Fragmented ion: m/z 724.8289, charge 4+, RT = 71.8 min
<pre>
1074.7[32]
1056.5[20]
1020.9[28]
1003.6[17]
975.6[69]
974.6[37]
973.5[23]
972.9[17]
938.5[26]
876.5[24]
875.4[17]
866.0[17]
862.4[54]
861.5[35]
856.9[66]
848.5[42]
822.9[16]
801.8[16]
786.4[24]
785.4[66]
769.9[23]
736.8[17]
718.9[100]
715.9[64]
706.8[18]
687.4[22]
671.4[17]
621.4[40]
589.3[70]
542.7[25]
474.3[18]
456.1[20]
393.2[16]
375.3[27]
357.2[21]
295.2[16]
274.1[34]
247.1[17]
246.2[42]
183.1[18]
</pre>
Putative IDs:
#1 RHWDSDLTDDVSESSYFAPVPTEDK [90%]
Formula: C126H182N32O47
Precursor mass error: +1.0 ppm
Backbone bonds with an ion: 7 of 24
Observed mass: 2895.286 Da
Peaks accounted for: 295.2 (y5++), 393.2 (y7++), 456.1 (b7++), 474.3 (y4-H2O), 589.3 (y5), 621.4 (b10++), 769.9 (b13-H2O++ or y14-H2O++), 785.4 (y7), 786.4 (y7 iso1), 856.9 (b15-H2O++), 866.0 (b15++), 938.5 (b16-H2O++), 1003.6 (y9), 1020.9 (b17++), 1056.5 (b18++)

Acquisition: The sample comes from Mus musculus. The study asks which proteins the TP53 target E3 ubiquitin ligase RNF144B controls during suppression of transformation. Oncogene-expressing (E1A and HRas G12V) mouse embryonic fibroblasts carrying a control shRNA against Renilla luciferase or an shRNA against Rnf144b were compared by label-free steady-state proteomics in three biological replicates each. Sample details: material: oncogene-expressing (E1A, HRas G12V) mouse embryonic fibroblasts; genotype: control shRNA (Renilla); medium: DMEM with 10% FBS. The proteins underwent trypsin digestion. Instrument = Orbitrap Eclipse; fragmentation = HCD. Fragment masses are of low resolution, good to about 0.5 m/z.